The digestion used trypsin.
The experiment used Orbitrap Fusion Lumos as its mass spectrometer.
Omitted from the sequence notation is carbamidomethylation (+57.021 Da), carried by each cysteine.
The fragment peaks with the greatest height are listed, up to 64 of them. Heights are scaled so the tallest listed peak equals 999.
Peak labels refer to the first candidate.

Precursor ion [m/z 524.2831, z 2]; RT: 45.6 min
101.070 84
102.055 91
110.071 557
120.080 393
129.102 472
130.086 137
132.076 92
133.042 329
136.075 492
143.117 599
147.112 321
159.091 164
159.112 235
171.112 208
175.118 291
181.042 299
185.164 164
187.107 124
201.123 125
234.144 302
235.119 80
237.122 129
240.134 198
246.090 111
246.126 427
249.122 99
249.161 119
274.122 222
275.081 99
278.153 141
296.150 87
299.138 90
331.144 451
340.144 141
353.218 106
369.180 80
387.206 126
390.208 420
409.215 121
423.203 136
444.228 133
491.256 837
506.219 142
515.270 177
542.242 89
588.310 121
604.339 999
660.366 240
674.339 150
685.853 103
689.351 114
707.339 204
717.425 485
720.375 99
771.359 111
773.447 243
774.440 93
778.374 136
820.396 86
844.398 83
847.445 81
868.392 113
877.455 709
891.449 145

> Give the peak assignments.
immonium C(cam) at 133.042, a2 at 143.117, b2 at 171.112, y1 at 175.118, b3 at 331.144, internal CLL at 387.206, y4 at 390.208, b4 at 444.228, y5 at 491.256, y6 at 604.339, y7 at 717.425, y8 at 877.455

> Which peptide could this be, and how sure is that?
AVCLLTGASR
Confidence: confident, 99%

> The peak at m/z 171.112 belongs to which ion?
Identity of m/z 171.112: b2 - the first 2 residues (AV), charge 1+.